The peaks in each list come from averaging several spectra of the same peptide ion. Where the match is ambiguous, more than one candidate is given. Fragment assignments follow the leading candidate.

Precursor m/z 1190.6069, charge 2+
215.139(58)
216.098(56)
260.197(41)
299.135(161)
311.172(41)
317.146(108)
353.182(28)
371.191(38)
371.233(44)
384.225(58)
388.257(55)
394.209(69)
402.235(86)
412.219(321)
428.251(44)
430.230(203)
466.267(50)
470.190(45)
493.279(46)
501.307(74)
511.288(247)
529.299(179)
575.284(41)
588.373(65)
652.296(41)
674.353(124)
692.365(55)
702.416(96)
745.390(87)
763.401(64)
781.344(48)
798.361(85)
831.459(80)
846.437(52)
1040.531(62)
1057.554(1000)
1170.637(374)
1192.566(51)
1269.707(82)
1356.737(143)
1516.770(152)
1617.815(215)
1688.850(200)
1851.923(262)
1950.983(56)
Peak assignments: 215.139 [internal TL], 216.098 [b3+], 260.197 [y2+], 299.135 [b4-H2O+], 317.146 [b4+], 371.233 [y3-NH3+], 388.257 [y3+], 402.235 [a5+], 412.219 [b5-H2O+], 430.230 [b5+], 470.190 [internal PEEN], 501.307 [a6+], 511.288 [b6-H2O+], 529.299 [b6+], 588.373 [y5+], 674.353 [b7-H2O+], 692.365 [b7+], 702.416 [y6+], 745.390 [b8-H2O+], 763.401 [b8+], 831.459 [y7+], 846.437 [b9-H2O+], 1040.531 [y9-NH3+], 1057.554 [y9+], 1170.637 [y10+], 1192.566 [b12-H2O+], 1269.707 [y11+], 1356.737 [y12+], 1516.770 [y13+], 1617.815 [y14+], 1688.850 [y15+], 1851.923 [y16+], 1950.983 [y17+]
Possible identities:
1) TGGTLVYATC(+57.02)SVLPEENSLQIK (0.99)
Mods: carbamidomethylation on C10
Calculated monoisotopic mass: 2379.1992 Da
Matched intensity: 89%
Backbone bonds with an ion: 16 of 21
Order not fixed by the main ion series: T1-G3, P14-E15, S18-L19, I21-K22

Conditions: Sample source (organism): Escherichia coli. Fragmentation = HCD.